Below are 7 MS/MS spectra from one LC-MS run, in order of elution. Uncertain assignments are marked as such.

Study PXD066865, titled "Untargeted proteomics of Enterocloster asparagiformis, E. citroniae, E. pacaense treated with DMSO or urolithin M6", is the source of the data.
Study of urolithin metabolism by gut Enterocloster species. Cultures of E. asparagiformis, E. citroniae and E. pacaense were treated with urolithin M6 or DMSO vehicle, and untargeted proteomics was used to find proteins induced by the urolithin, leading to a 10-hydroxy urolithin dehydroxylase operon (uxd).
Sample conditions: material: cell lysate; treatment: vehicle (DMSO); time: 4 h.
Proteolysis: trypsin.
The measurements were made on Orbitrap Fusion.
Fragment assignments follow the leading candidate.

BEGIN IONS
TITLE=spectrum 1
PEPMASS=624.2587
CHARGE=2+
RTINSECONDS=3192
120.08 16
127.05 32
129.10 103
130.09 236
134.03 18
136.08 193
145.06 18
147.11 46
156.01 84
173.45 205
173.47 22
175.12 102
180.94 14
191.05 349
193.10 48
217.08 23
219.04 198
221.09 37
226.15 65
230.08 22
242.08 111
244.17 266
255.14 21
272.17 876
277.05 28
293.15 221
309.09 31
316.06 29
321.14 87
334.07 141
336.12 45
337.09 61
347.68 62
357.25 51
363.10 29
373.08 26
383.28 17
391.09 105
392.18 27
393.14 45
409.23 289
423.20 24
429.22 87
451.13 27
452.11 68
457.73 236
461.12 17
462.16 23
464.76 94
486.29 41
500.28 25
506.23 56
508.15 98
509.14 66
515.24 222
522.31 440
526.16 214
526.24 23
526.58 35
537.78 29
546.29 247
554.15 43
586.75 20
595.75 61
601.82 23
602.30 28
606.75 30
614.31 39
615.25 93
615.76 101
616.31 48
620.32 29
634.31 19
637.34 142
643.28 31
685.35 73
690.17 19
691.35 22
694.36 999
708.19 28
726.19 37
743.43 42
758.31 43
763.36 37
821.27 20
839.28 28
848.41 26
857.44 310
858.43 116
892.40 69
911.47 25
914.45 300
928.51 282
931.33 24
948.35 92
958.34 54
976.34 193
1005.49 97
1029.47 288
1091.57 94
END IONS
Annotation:
694.36: y6
272.17: y2
522.31: y4
191.05: a2
914.45: y8
409.23: y3
1029.47: y9
457.73: y8++
515.24: y9++
526.16: a5
219.04: b2
136.08: Y immonium
976.34: b9
637.34: y5
334.07: b3
391.09: b4
175.12: y1
615.76: p-H2O++ isotope
615.25: p-H2O++
948.35: a9
429.22: y7++
347.68: y6++
595.75: y10++
958.34: b9-H2O
193.10: int GY-CO
393.14: int DGYG
336.12: int DGY
554.15: b5
221.09: int GY
620.32: y5-NH3
363.10: a4
316.06: b3-H2O
277.05: int C[+58.0055]D
839.28: b8
708.19: b7-H2O
373.08: b4-H2O
423.20: int GDLH
255.14: y2-NH3
821.27: b8-H2O
586.75: y10-H2O++
Match: GC[+58.0055]DGYGDLHPR (very likely)

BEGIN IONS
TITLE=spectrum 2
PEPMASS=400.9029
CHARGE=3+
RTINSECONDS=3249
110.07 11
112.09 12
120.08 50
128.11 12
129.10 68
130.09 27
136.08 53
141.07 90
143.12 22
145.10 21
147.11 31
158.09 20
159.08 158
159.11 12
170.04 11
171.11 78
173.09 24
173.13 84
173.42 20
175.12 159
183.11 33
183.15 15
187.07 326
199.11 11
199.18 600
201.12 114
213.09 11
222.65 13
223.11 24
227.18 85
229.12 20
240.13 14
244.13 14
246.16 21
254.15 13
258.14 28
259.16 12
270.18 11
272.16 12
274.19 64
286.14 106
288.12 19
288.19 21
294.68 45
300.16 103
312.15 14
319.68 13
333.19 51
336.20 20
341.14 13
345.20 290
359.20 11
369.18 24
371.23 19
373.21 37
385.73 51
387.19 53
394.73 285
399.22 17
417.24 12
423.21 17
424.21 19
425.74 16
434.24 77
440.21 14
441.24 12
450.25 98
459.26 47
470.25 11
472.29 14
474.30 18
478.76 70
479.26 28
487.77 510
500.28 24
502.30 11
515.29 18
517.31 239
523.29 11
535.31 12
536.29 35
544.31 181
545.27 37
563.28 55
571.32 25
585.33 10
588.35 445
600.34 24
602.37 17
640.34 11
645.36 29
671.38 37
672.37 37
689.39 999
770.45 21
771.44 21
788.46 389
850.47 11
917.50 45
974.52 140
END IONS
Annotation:
689.39: y6
199.18: a2
487.77: y9++
588.35: y5
788.46: y7
187.07: int GE
345.20: y6++
394.73: y7++
517.31: y4
544.31: y10++
175.12: y1
159.08: int GE-CO
974.52: y9
201.12: int VT
286.14: int GEV
300.16: int IGE
450.25: y8-H2O++
227.18: b2
173.13: int VT-CO
171.11: int IG
478.76: y9-H2O++
274.19: y2
387.19: int GEVT
385.73: y7-H2O++
459.26: y8++
294.68: y5++
917.50: y8
672.37: y6-NH3
671.38: y6-H2O
183.11: int VT-H2O
479.26: y9-NH3++
571.32: y5-NH3
173.09: int TA
500.28: y4-NH3
143.12: int IG-CO
145.10: int TA-CO
770.45: y7-H2O
771.44: y7-NH3
229.12: int EV
158.09: y1-NH3
336.20: y6-H2O++
288.12: int TAD
399.22: int IGEV
244.13: int DK
254.15: int VTA-H2O
535.31: y10-H2O++
112.09: R-NH3 immonium
272.16: int VTA
259.16: y4++
Match: IIGEVTADKVR (near certain)
Elemental formula: C52H93N15O17 | Share of listed intensity explained: 84% | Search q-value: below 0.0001

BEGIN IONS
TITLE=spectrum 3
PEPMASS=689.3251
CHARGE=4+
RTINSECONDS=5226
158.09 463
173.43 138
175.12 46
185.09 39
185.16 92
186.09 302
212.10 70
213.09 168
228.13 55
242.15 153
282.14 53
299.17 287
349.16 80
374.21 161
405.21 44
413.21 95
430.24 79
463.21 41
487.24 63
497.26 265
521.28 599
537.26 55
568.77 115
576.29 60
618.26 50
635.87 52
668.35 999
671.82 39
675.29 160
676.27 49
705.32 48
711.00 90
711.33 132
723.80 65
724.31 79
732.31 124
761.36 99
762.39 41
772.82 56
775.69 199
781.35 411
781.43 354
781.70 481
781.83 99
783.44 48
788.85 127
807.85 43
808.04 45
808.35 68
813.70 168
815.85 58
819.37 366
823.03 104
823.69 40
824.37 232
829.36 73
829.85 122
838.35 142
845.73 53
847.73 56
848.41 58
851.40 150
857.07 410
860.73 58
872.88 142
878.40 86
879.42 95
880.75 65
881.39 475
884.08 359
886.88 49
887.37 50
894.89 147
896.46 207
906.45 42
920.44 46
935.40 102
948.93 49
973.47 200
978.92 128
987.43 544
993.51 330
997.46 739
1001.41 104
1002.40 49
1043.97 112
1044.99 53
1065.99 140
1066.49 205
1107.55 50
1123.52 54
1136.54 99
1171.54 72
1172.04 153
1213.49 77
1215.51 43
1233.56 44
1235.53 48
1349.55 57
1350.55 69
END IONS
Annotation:
668.35: y5
997.46: y17++
521.28: y4
987.43: b18++
881.39: b16++
158.09: a2
857.07: y22+++
819.37: y21+++
781.43: y6
993.51: y8
186.09: b2
299.17: b3
497.26: y8++
824.37: b15++
896.46: y7
1066.49: y18++ isotope
213.09: int PD
374.21: y3
1172.04: y20++ isotope
872.88: b16-NH3++
1065.99: y18++
711.33: y18+++ isotope
978.92: b18-NH3++
1043.97: b19++
761.36: b7
413.21: b4
711.00: y18+++
349.16: int PNH
1171.54: y20++
212.10: int NP
880.75: y23+++
815.85: b15-NH3++
228.13: int LN
282.14: b3-NH3
1107.55: y9
948.93: y16++
1002.40: b9-NH3
175.12: y1
463.21: int NPNH
185.09: int PD-CO
Match: NALNPNHPC[+58.0055]ERGSAQNPDIFFQAR (very likely)

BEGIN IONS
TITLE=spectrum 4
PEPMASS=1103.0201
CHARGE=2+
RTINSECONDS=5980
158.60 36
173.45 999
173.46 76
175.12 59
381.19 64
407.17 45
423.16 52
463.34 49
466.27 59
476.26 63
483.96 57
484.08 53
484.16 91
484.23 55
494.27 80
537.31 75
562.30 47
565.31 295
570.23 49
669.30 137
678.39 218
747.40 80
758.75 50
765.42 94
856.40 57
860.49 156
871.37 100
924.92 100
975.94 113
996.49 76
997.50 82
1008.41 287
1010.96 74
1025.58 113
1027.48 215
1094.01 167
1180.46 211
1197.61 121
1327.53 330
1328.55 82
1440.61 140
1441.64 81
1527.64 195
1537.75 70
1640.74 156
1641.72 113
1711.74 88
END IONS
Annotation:
1327.53: y11
565.31: b6
1008.41: y8
678.39: b7
1180.46: y10
1527.64: y13
1094.01: p-H2O++
860.49: b9-H2O
1640.74: y14
1440.61: y12
669.30: y5
1197.61: b12
1025.58: b10
871.37: y7
924.92: y16++
765.42: b8
747.40: b8-H2O
494.27: b5
537.31: a6
1010.96: y18++
381.19: int ATHA
476.26: b5-H2O
175.12: y1
856.40: y15++
570.23: y4
407.17: y3
Match: ALATHALSIFGDHSDVYAC[+58.0055]R (very likely)

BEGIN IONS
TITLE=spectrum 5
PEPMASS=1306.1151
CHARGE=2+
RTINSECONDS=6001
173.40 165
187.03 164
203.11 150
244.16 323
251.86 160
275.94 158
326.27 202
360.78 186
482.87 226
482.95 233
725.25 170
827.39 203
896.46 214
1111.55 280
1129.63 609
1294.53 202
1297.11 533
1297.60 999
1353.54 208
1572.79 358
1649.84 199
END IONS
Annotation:
1297.60: p-NH3++
1297.11: p-H2O++
1572.79: b13
244.16: y2
1111.55: b9
827.39: y7
Match: QWDRGQQVIFEANPDYYGEAPK (toss-up)

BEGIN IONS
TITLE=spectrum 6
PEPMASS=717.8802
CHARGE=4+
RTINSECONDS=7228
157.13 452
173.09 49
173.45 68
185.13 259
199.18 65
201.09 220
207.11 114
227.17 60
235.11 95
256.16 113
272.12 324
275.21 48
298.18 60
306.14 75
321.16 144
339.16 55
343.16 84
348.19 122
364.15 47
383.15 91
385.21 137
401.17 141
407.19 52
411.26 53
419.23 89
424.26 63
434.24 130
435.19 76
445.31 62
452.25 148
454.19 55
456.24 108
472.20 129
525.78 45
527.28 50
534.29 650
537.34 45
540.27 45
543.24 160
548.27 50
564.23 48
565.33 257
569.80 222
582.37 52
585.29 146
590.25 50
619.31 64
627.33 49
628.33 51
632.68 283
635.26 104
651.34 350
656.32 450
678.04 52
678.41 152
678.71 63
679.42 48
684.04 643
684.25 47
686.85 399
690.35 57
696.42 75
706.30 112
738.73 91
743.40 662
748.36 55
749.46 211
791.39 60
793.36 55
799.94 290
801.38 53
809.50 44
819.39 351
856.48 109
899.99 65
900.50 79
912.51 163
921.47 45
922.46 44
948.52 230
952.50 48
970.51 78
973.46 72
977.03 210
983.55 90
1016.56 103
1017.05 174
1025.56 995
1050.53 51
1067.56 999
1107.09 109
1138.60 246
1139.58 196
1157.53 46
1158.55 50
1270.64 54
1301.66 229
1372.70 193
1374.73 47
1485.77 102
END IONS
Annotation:
1067.56: y9
1025.56: y19++
743.40: y13++
534.29: y9++
684.04: y19+++
157.13: a2
656.32: b7
686.85: y12++
819.39: b8
651.34: y11++
272.12: int AEA
799.94: y14++
632.68: y17+++
185.13: b2
565.33: int PGPSLI
1138.60: y10
948.52: y17++
1301.66: y11
569.80: y10++
201.09: int AE
977.03: y18++
1372.70: y12
1017.05: y19-NH3++
452.25: int PGPSL
585.29: b6
401.17: int AEAE
385.21: b4
348.19: int IAY
207.11: int AY-CO
256.16: b3
856.48: y15++
1107.09: y20++
456.24: b5
1016.56: y19-H2O++
1485.77: y13
235.11: int AY
419.23: int IAYA
900.50: y16++ isotope
970.51: y8
435.19: int AEAY
306.14: int AYA
696.42: y6
973.46: b10
199.18: int LI-CO
899.99: y16++
445.31: y4
298.18: int PSL
227.17: int LI
791.39: a8
339.16: int PGPS
1270.64: b13
801.38: b8-H2O
411.26: int PSLI
582.37: y5
628.33: a7
173.09: int AE-CO
275.21: y2
364.15: int EAY
1157.53: b12
525.78: y9-NH3++
809.50: y7
Match: AIAEAEAYPGPSLIIAYAPC[+58.0055]INHGIKK (very likely)

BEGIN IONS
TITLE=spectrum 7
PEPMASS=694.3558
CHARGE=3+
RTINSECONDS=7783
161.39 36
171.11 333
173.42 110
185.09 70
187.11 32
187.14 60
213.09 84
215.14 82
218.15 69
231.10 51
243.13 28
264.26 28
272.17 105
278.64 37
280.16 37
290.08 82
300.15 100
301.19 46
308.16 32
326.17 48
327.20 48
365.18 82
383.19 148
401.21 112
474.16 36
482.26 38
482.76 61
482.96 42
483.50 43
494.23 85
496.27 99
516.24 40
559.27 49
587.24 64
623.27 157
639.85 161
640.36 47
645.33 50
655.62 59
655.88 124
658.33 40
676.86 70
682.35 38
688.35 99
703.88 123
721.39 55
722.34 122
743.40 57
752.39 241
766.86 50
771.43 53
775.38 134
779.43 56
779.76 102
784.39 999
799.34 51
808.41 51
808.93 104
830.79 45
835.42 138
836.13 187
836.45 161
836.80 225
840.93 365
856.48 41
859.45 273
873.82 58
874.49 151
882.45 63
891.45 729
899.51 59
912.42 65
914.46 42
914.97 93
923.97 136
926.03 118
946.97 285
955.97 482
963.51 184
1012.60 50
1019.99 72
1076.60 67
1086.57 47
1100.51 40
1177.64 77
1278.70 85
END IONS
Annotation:
784.39: y13++
891.45: y15++
955.97: y16++
840.93: y14++
171.11: b2
946.97: y16-H2O++
859.45: y15-CH4SO++
752.39: y13-CH4SO++
963.51: y8
639.85: y11++
623.27: y5
383.19: b4-H2O
835.42: y7
923.97: y16-CH4SO++
775.38: y13-H2O++
703.88: y12++
722.34: y6
401.21: b4
808.93: y14-CH4SO++
300.15: b3
496.27: b5-H2O
688.35: p-H2O+++
494.23: y4
1278.70: y11
213.09: int ET-H2O
215.14: int TI
290.08: int C[+58.0055]Q
365.18: y3
1177.64: y10
218.15: y2
1076.60: y9
882.45: y15-H2O++
187.14: int TI-CO
771.43: y7-CH4SO
231.10: int ET
1012.60: y9-CH4SO
559.27: y5-CH4SO
301.19: y3-CH4SO
482.26: y8++
243.13: int LE
Match: GLETIC[+58.0055]QTTIKLVEEM[+15.9949]AK (very likely)